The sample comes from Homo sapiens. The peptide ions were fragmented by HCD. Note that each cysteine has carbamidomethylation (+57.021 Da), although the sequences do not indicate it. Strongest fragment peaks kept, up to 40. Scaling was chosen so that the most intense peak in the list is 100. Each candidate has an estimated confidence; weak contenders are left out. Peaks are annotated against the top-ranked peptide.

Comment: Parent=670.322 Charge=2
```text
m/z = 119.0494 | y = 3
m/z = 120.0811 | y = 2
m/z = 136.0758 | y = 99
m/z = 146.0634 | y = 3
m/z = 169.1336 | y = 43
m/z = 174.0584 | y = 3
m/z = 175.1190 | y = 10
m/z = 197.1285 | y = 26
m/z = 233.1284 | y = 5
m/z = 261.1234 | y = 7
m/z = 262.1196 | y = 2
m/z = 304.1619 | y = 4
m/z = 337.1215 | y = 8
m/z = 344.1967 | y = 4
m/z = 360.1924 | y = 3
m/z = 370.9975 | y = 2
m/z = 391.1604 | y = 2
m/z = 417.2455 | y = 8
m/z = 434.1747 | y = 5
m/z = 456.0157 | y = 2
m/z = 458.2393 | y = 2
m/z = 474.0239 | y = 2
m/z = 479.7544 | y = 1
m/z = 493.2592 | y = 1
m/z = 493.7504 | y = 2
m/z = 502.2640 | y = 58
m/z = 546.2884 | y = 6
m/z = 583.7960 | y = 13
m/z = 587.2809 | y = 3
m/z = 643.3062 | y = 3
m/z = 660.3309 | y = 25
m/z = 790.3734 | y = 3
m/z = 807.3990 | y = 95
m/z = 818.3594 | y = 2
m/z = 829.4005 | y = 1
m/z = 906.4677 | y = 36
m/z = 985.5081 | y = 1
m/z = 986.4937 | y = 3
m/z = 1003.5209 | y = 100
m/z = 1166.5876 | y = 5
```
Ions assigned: 120.0811 is F immonium, 136.0758 is Y immonium, 146.0634 is a1, 169.1336 is internal-PV-CO, 174.0584 is b1, 175.1190 is y1, 197.1285 is internal-PV, 233.1284 is internal-YP-CO, 261.1234 is internal-YP, 262.1196 is internal-FN, 304.1619 is y2, 337.1215 is b2, 344.1967 is internal-PVF, 360.1924 is internal-YPV, 391.1604 is internal-FNE, 417.2455 is y3, 434.1747 is b3, 458.2393 is internal-PVFN, 493.2592 is y8-H2O 2+, 493.7504 is y8-NH3 2+, 502.2640 is y8 2+, 546.2884 is y4, 583.7960 is y9 2+, 587.2809 is internal-PVFNE, 643.3062 is y5-NH3, 660.3309 is y5, 790.3734 is y6-NH3, 807.3990 is y6, 906.4677 is y7, 985.5081 is y8-H2O, 986.4937 is y8-NH3, 1003.5209 is y8, 1166.5876 is y9
Proposed sequence: (+42.01)-MYPVFNELER
Estimated probability: 99%
Formula: C61H90N14O18S; Explained intensity: 98%; Bonds covered: 9 of 9; Protein match: Programmed cell death protein 10 (PDCD10, Q9BUL8); Residues: 26-35; Species: Homo sapiens; Observed mass: 1338.629 Da